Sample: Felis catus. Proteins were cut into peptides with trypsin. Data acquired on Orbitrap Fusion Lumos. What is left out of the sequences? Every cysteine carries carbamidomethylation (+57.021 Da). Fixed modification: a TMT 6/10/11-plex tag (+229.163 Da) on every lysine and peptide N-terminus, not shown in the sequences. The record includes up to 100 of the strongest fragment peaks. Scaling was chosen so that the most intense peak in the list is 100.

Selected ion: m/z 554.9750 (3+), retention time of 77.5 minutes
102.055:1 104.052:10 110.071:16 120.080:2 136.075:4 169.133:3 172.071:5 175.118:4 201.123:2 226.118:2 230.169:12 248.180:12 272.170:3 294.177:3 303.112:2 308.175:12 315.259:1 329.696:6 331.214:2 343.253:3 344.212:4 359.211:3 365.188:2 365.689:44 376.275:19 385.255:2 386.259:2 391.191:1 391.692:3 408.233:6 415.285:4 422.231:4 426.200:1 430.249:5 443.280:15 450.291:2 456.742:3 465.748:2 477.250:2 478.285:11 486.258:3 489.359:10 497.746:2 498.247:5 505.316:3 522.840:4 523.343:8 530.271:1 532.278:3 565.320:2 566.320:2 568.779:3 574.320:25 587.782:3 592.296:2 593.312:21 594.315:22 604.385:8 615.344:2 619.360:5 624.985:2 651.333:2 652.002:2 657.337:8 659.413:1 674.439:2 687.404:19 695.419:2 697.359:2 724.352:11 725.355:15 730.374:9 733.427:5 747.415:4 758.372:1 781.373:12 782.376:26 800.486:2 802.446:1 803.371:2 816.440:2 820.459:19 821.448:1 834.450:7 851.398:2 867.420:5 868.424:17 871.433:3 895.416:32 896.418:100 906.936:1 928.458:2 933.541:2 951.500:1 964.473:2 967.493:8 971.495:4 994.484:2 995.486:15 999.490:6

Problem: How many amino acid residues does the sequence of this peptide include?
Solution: Its length is 10 residues.

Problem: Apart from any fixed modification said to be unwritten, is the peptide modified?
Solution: The answer is no.

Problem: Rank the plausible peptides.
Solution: TFHDISEDLK
Confidence in the match: 0.99
Alternatives: nothing close

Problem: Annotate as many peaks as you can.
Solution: imm. E 102.06, imm. H 110.07, imm. F 120.08, cleaved tag 230.17, b3(2+) 308.18, b1 331.21, b4(2+) 365.69, y1 376.28, b5(2+) 422.23, a2 450.29, b6-H2O(2+) 456.74, b6(2+) 465.75, b2 478.29, y2 489.36, b7(2+) 530.27, b8(2+) 587.78, y8(2+) 593.31, y3 604.39, b3 615.34, b4 730.37, y4 733.43, y5-H2O 802.45, y5 820.46, y6 933.54

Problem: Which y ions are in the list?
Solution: y1, y2, y3, y4, y5, y6 and y8.